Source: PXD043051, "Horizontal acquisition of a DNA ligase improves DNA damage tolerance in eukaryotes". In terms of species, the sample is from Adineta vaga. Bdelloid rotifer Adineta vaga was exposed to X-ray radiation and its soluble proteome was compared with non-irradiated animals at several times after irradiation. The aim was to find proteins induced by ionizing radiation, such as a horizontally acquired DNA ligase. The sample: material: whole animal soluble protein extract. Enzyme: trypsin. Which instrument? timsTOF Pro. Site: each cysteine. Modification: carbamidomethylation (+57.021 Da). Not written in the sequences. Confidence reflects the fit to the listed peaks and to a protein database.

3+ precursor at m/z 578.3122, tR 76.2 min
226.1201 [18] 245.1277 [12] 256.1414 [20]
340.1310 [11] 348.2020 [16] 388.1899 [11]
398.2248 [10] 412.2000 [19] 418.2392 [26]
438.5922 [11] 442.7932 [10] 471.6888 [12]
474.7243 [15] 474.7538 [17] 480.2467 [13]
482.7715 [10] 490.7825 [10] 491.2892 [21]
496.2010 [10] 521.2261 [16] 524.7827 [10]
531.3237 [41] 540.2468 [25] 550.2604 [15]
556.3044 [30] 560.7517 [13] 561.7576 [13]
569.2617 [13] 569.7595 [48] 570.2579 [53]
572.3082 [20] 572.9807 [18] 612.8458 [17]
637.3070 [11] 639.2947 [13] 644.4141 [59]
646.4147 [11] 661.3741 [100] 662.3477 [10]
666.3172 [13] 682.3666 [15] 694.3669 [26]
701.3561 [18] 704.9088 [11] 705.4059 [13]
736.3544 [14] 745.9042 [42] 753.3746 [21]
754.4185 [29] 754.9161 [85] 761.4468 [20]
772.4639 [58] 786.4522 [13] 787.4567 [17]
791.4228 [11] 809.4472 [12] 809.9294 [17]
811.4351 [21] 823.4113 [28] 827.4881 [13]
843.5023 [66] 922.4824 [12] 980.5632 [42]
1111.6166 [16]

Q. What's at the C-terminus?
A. R (arginine).

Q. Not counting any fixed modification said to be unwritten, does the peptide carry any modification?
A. The answer is no.

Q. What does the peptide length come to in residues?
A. Its length is 15 residues.

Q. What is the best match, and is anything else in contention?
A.
1. PQWPIMHAQLLGVSR: 99%

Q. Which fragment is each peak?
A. b2 (226.1201); y2-NH3 (245.1277); b3 (412.2000); y4 (418.2392); y9++ (490.7825); y5 (531.3237); y10++ (556.3044); precursor-H2O+++ (572.3082); y11++ (612.8458); y6 (644.4141); y12++ (661.3741); b6-NH3 (736.3544); y13-NH3++ (745.9042); b6 (753.3746); y13++ (754.4185); y7 (772.4639); y14-H2O++ (809.4472); y14-NH3++ (809.9294); y8 (843.5023); y9 (980.5632); y10 (1111.6166)

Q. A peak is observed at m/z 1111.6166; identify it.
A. m/z 1111.6166 is due to y10, that is, the last 10 residues (MHAQLLGVSR), charge 1+.